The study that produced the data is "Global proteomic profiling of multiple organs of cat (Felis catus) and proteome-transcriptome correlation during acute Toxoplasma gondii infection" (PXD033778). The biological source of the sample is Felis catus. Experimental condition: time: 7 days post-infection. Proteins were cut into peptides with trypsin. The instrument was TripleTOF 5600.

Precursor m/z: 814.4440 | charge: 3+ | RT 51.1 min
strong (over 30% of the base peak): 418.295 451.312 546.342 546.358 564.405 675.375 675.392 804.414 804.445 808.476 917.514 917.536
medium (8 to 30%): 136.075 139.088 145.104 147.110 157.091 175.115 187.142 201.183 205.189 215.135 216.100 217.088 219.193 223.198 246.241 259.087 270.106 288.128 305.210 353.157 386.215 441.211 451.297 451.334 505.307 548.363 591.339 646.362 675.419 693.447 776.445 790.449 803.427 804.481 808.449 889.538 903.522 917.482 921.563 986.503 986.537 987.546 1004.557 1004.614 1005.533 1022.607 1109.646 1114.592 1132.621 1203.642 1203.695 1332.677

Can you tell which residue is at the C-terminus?
Residue: lysine (K).

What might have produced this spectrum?
[+304.2054]-LQEELSQAESTIDELK[+304.2054] - 99%

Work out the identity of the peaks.
internal SQ: 216.10
b(1): 418.30
y(1): 451.31
b(2): 546.36
y(2): 564.41
y(9)-H2O++: 646.36
b(3): 675.39
y(3): 693.45
a(4): 776.45
y(4)-H2O: 790.45
b(4): 804.45
precursor-H2O+++: 808.45
y(4): 808.48
a(5): 889.54
b(5): 917.51
y(5): 921.56
b(6)-H2O: 986.54
b(6)-NH3: 987.55
b(6): 1004.56
y(6): 1022.61
y(7): 1109.65
b(7)-H2O: 1114.59
b(7): 1132.62
b(8): 1203.64
b(9): 1332.68

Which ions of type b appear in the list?
b1, b2, b3, b4, b5, b6, b7, b8 and b9.

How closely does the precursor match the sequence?
We calculate m/z 814.4459, so the error is -2.3 ppm.

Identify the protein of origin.
Dynactin subunit 1 (DCTN1, A0ABI7YC85), residues 412 to 427.

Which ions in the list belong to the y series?
y1, y2, y3, y4, y5, y6 and y7.